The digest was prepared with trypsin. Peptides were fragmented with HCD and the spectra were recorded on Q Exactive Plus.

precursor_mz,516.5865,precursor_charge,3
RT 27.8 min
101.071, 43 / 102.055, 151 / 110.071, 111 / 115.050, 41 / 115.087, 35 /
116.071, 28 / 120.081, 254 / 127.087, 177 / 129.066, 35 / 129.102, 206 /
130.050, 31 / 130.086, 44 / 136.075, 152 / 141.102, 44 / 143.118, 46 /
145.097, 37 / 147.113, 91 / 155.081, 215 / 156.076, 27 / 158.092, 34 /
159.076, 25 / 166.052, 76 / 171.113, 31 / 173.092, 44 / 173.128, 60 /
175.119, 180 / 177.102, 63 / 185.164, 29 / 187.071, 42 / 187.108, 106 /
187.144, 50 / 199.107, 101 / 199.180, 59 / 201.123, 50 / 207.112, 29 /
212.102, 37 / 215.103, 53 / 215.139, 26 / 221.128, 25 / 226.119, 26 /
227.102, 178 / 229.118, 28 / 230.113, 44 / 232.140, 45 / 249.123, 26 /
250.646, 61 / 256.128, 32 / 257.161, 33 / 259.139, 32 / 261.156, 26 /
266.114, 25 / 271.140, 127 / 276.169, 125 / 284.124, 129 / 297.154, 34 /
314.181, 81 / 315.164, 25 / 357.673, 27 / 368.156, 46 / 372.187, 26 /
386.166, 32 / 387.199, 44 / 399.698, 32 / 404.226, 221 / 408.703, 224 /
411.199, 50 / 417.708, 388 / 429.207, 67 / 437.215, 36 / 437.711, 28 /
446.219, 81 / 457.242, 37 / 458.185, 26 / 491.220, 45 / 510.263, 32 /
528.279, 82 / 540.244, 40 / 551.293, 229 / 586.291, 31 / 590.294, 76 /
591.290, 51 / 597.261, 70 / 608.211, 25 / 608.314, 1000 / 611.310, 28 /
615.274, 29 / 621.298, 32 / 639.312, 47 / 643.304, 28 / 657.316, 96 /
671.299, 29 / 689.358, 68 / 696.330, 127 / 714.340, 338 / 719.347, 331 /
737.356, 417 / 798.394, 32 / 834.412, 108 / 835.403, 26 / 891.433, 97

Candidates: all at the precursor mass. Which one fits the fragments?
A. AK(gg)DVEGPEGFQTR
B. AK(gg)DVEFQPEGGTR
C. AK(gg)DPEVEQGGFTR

Best fit: A
Looking at matched b and y ions, we get 16 for A, 8 for B and 4 for C.

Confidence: very strong, 99%
Peak identities: 101.07 (immonium Q), 102.06 (immonium E), 120.08 (immonium F), 127.09 (int. GP-CO), 155.08 (int. GP), 158.09 (y(1)-NH3), 159.08 (int. EG-CO), 175.12 (y(1)), 187.07 (int. EG), 187.11 (int. DV-CO), 199.11 (int. PE-CO), 201.12 (int. VE-CO), 212.10 (int. QT-H2O), 215.10 (int. DV), 227.10 (int. PE), 229.12 (int. VE), 230.11 (int. QT), 256.13 (b(4)-NH3++), 259.14 (y(2)-NH3), 266.11 (int. EGP-H2O), 276.17 (y(2)), 284.12 (int. EGP), 297.15 (b(2)-NH3), 314.18 (b(2)), 357.67 (b(6)++), 387.20 (y(3)-NH3), 404.23 (y(3)), 408.70 (y(7)-H2O++), 411.20 (b(3)-H2O), 417.71 (y(7)++), 429.21 (b(3)), 437.22 (y(8)-H2O++), 437.71 (y(8)-NH3++), 446.22 (y(8)++), 457.24 (int. K(gg)DV), 510.26 (b(4)-H2O), 528.28 (b(4)), 551.29 (y(4)), 590.29 (y(5)-H2O), 591.29 (y(5)-NH3), 608.31 (y(5)), 639.31 (b(5)-H2O), 657.32 (b(5)), 696.33 (b(6)-H2O), 714.34 (b(6)), 719.35 (y(6)-H2O), 737.36 (y(6)), 834.41 (y(7)), 891.43 (y(8))